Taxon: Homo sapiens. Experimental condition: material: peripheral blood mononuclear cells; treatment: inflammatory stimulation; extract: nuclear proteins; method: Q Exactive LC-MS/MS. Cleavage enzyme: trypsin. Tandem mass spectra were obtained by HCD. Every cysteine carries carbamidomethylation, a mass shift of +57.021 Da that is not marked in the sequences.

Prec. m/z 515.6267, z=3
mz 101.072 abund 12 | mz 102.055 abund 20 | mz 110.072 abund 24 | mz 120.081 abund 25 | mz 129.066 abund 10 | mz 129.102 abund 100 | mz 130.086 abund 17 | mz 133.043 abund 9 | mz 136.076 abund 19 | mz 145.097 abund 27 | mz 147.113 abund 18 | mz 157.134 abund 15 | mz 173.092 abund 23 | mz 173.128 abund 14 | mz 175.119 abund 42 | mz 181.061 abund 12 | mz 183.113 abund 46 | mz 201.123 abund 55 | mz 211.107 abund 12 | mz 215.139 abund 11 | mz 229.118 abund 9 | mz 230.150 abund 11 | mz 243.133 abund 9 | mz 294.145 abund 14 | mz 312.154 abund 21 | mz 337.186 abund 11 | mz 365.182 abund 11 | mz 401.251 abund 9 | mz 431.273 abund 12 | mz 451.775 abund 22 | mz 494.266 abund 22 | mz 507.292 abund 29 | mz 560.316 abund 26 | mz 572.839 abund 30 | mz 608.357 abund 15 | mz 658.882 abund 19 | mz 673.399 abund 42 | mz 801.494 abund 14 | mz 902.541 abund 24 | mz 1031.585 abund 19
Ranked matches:
1) EVTAIETKLEQKR	99%
PTMs: none | Elemental formula: C66H117N19O23 | Protein's organism: Homo sapiens | Stretches of unproven order: E1-V2, Q11-K12
Fragment ions:
y(1)	175.119
y(3)	431.273
y(4)	560.316
y(5)	673.399
y(6)	801.494
y(6)++	401.251
y(7)	902.541
y(7)++	451.775
y(8)	1031.585
y(9)++	572.839
y(10)++	608.357
y(11)++	658.882
b(2)	229.118
y(8)-H2O++	507.292
b(2)-H2O	211.107
b(3)-H2O	312.154
a(1)	102.055
a(2)	201.123
int TA-CO	145.097
int TA	173.092
int IE-CO	215.139
int TK	230.150
int IE	243.133
imm. Q	101.072